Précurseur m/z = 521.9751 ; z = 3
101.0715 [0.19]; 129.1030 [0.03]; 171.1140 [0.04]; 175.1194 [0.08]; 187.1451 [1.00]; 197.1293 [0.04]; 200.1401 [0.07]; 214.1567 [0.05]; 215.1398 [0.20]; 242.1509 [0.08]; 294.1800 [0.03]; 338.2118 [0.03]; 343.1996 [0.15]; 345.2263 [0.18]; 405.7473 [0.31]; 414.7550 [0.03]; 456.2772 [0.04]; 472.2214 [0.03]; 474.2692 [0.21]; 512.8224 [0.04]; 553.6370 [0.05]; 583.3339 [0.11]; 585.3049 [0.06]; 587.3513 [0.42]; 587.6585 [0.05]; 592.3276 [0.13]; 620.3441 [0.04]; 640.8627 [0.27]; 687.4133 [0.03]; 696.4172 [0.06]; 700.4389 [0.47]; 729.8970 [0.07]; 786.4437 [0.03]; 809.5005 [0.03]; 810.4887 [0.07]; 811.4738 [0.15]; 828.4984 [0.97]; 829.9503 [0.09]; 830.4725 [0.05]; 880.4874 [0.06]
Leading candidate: LGLPPGGYILGTIHR
Match probability: 90%
Other possibilities: none
Molecular formula: C73H118N20O18 | Theoretical neutral mass: 1562.8933 Da | Intensity explained: 12% | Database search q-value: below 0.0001 | Source protein: UDP-N-acetylglucosamine 2-epimerase (Non-hydrolysing) (DEACI_0260, A0A8S0WKV1) | Taxon: Acididesulfobacillus acetoxydans | Measured neutral mass: 1562.903 Da
Peaks accounted for: 171.1140 [b2]; 175.1194 [y1]; 583.3339 [y5]; 592.3276 [y11++]; 640.8627 [y12++]; 696.4172 [y6]; 809.5005 [y7]

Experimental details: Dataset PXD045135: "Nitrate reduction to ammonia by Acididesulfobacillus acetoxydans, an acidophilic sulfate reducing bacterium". Sample origin: Acididesulfobacillus acetoxydans. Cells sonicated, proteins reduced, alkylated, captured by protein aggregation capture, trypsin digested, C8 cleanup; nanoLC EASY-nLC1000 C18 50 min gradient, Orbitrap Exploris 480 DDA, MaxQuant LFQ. Proteolysis was carried out with trypsin. The measurements used Orbitrap Exploris 480 as the mass spectrometer and HCD for fragmentation.